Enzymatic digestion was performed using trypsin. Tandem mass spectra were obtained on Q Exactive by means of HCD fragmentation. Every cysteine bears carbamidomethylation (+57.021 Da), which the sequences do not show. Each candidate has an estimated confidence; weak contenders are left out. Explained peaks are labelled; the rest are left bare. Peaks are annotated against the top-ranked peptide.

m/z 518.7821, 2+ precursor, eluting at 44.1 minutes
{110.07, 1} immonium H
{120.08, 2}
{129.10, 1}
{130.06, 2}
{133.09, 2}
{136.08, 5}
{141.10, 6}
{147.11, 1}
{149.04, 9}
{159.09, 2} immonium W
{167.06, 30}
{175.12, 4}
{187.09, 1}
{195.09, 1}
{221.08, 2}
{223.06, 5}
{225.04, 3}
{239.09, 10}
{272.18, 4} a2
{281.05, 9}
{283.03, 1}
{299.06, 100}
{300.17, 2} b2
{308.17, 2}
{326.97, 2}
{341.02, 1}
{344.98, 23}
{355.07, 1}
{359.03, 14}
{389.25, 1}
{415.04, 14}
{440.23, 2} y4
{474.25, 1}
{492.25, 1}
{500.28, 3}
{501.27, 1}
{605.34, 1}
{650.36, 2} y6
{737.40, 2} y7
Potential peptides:
1. IWSPIGHLN (55%)
Measured neutral mass: 1035.550 Da